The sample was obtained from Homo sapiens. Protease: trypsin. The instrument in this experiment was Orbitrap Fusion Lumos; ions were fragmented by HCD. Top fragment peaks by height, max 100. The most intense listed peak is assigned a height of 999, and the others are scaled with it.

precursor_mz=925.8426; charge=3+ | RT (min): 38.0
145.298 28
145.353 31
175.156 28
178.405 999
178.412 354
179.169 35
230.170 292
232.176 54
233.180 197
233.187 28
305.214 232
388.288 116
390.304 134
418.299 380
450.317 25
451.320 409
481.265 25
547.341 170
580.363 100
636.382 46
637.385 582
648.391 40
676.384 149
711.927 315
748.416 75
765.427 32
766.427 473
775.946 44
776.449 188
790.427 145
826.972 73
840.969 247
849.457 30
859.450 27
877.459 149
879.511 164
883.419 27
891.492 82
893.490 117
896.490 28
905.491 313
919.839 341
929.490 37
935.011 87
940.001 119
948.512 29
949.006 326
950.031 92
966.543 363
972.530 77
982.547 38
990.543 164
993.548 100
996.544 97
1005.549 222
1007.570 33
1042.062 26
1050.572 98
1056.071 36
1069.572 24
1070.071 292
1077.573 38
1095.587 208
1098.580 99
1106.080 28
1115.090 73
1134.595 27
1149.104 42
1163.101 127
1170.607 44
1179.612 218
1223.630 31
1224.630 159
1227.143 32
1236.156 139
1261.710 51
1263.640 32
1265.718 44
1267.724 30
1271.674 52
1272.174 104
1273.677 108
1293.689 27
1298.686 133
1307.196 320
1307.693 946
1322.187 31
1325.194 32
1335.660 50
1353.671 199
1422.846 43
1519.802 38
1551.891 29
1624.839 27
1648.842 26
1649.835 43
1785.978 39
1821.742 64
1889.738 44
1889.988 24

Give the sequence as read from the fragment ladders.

In neutral form, the 3+ precursor at m/z 925.8426 has a mass of 2774.506 Da.

y-ion series, C-terminus onward, starting at 19.018 (water plus a proton):
y1 451.320: +432.302 = K(+304.21)
y2 580.363: +129.043 = E
y3 637.385: +57.022 = G
y4 766.427: +129.042 = E
y5 879.511: +113.084 = L/I
y6 966.543: +87.032 = S
y7 1095.587: +129.044 = E
y8 1224.630: +129.043 = E
y9 1353.671: +129.041 = E
y10 1785.978: +432.307 = K(+304.21)
Step from the final y ion to the whole peptide (MH+): 989.54 = a gap, not read here

b series read N-terminus first; origin at a proton (1.007):
b1 418.299: +417.292 = L/I with the terminal +304.21
b2 547.341: +129.042 = E
b3 676.384: +129.043 = E
b4 790.427: +114.043 = N
b5 877.459: +87.032 = S
b6 990.543: +113.084 = L/I
b7 1422.846: +432.303 = K(+304.21)
b8 1551.891: +129.045 = E

For the matched peptide, (tmtpro)-IEENSLK(tmtpro)EEESIEGEK(tmtpro), the calculated mass is 2774.501 Da. The masses do not tell L from I, so that choice is not read from the ladders.

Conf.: 0.99
Peak identities: [(637.385, "y3"), (766.427, "y4"), (451.320, "y1"), (418.299, "b1"), (966.543, "y6"), (919.839, "p-H2O+++"), (949.006, "b11++"), (711.927, "b7++"), (905.491, "b10++"), (1070.071, "b13++"), (840.969, "b9++"), (305.214, "intact tag"), (1005.549, "b12++"), (1179.612, "y15++"), (1095.587, "y7"), (1353.671, "y9"), (776.449, "b8++"), (547.341, "b2"), (879.511, "y5"), (990.543, "b6"), (1224.630, "y8"), (877.459, "b5"), (676.384, "b3"), (790.427, "b4"), (390.304, "a1"), (1163.101, "b15++"), (940.001, "b11-H2O++"), (893.490, "y10++"), (580.363, "y2"), (993.548, "y12++"), (1098.580, "b14++"), (1050.572, "y13++"), (996.544, "b12-H2O++"), (950.031, "y11++"), (972.530, "b6-H2O"), (748.416, "y4-H2O"), (1115.090, "y14++"), (1335.660, "y9-H2O"), (1170.607, "y15-H2O++"), (1422.846, "b7"), (648.391, "a3"), (1785.978, "y10"), (1077.573, "y7-H2O"), (1551.891, "b8"), (1106.080, "y14-H2O++"), (896.490, "b10-H2O++"), (859.450, "b5-H2O"), (1042.062, "y13-NH3++")]